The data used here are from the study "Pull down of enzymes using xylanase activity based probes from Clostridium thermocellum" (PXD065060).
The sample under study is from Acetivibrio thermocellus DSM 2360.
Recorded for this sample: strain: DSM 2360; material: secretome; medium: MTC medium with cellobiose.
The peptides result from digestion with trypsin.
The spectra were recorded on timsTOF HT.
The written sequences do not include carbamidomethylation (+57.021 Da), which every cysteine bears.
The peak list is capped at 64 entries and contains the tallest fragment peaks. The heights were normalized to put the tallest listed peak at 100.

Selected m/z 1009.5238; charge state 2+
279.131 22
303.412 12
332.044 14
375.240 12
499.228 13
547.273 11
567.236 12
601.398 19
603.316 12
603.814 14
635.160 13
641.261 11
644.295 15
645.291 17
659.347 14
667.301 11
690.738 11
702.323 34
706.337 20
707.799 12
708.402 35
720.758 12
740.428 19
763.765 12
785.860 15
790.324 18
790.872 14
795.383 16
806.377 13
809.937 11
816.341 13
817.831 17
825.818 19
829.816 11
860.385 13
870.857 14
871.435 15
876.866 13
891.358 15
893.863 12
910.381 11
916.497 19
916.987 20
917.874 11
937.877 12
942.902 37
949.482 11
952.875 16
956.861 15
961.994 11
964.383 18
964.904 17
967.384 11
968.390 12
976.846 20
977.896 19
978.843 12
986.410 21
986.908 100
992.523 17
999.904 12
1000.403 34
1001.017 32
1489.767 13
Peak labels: 375.240 (y3+ +LSR), 601.398 (y5+ +LL), 1489.767 (y14+), 916.497 (y17++ +VDK), 644.295 (b6+), 499.228 (b10-H2O++), 1001.017 (prec-NH3++)
Putative IDs:
#1 ADVDKN(deam)GSINSTDVLLLSR | 35%
Neutral mass: 2017.033 Da